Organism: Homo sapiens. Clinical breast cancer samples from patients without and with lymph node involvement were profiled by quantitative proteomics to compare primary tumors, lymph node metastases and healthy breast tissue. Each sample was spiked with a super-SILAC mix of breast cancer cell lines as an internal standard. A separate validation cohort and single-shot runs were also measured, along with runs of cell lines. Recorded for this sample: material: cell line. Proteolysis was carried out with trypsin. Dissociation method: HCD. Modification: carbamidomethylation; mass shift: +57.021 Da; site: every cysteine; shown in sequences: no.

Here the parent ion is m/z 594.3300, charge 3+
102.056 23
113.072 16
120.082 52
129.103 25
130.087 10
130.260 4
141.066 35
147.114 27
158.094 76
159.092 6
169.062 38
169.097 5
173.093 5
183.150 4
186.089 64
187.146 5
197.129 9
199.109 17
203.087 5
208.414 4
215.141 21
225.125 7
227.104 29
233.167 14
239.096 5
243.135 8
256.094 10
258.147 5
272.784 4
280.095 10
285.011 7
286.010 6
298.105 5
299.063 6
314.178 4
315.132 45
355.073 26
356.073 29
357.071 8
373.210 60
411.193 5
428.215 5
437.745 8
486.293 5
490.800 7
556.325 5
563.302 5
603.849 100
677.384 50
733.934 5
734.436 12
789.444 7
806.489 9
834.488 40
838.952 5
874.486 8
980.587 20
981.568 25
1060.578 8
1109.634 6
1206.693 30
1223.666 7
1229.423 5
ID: NAELFPEGLRPALPEK
ID confidence: 0.99
Competing matches: n/a
Modified residues: none
Backbone bonds with an ion: 9 of 15
From protein: Signal peptide, CUB and EGF-like domain-containing protein 2 (SCUBE2, Q9NQ36)
Position in protein: 504-519
Neutral mass: 1779.968 Da
Residues whose order the peaks leave open: N1-A2, G8-A12, P14-E15
Fragment annotation:
  147.114 y1
  373.210 y3
  486.293 y4
  980.587 y9
  490.800 y9++
  1109.634 y10
  1206.693 y11
  603.849 y11++
  677.384 y12++
  733.934 y13++
  186.089 b2
  315.132 b3
  428.215 b4
  129.103 y1-H2O
  130.087 y1-NH3
  258.147 y2-H2O
  789.444 y14-H2O++
  169.062 b2-NH3
  298.105 b3-NH3
  411.193 b4-NH3
  158.094 a2
  169.097 int(PA)
  199.109 int(PE-CO)
  215.141 int(EL-CO)
  225.125 int(EL-H2O)
  227.104 int(PE)
  243.135 int(EL)
  102.056 E immonium
  120.082 F immonium